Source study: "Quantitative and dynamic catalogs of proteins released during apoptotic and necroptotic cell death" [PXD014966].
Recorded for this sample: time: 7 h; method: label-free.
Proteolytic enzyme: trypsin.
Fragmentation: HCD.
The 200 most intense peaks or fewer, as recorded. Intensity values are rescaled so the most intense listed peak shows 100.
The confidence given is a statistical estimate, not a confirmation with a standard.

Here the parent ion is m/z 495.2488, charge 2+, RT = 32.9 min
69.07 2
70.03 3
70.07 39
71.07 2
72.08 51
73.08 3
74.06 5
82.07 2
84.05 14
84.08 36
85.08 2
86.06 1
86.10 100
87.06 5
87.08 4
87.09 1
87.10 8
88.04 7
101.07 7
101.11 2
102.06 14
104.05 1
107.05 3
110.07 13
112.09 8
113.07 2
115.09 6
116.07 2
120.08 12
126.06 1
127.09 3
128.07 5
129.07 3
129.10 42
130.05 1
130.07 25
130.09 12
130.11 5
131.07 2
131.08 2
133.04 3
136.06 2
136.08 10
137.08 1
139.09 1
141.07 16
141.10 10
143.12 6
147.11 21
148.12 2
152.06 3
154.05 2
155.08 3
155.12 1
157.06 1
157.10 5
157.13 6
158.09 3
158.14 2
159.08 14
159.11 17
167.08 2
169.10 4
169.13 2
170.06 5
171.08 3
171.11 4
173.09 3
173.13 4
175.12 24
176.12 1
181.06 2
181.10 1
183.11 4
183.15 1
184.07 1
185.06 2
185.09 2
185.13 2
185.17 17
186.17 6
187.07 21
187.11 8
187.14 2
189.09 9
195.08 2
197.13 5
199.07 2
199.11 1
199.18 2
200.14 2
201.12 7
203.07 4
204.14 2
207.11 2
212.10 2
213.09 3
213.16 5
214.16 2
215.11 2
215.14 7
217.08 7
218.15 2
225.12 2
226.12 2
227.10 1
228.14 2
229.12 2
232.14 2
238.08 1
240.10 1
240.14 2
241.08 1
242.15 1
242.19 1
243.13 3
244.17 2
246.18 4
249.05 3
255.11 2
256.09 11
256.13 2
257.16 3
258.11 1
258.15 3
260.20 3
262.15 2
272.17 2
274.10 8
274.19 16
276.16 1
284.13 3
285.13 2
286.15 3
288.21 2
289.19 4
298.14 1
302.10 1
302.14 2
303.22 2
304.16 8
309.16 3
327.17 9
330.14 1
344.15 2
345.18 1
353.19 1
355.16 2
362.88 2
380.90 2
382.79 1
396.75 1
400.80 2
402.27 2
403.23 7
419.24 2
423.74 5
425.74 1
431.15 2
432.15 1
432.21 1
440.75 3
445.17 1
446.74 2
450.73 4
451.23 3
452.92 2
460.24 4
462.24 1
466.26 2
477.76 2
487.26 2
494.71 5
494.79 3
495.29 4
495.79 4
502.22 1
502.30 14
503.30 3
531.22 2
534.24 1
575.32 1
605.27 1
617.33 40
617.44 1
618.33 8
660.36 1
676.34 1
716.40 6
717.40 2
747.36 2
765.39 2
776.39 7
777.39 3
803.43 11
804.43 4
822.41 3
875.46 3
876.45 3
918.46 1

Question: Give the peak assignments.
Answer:
m/z 175.12: y1
m/z 274.19: y2
m/z 403.23: y3
m/z 502.30: y4
m/z 617.33: y5
m/z 716.40: y6
m/z 803.43: y7
m/z 918.46: y8
m/z 187.07: b2
m/z 274.10: b3
m/z 158.09: y1-NH3
m/z 257.16: y2-NH3
m/z 450.73: y8-H2O²⁺
m/z 256.09: b3-H2O
m/z 355.16: b4-H2O
m/z 159.08: a2
m/z 284.13: int. DSV-H2O
m/z 302.14: int. DSV
m/z 344.15: int. DVE
m/z 72.08: imm(V)
m/z 84.05: imm(E-H2O)
m/z 88.04: imm(D)
m/z 102.06: imm(E)
m/z 112.09: imm(R-NH3)
m/z 73.08: imm(V) M+1
m/z 176.12: y1 M+1
m/z 451.23: y8-H2O²⁺ M+1
m/z 503.30: y4 M+1
m/z 618.33: y5 M+1
m/z 717.40: y6 M+1
m/z 804.43: y7 M+1

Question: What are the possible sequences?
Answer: ADSVDVEVR
How sure: very high

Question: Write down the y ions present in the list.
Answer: y1, y2, y3, y4, y5, y6, y7 and y8.

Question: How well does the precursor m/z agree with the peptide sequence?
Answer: The expected m/z is 495.2485, making the error +0.5 ppm.

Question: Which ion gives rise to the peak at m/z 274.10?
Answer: The peak at m/z 274.10 comes from b3, that is, the first 3 residues (ADS), charge 1+.

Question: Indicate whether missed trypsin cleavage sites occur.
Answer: No, none.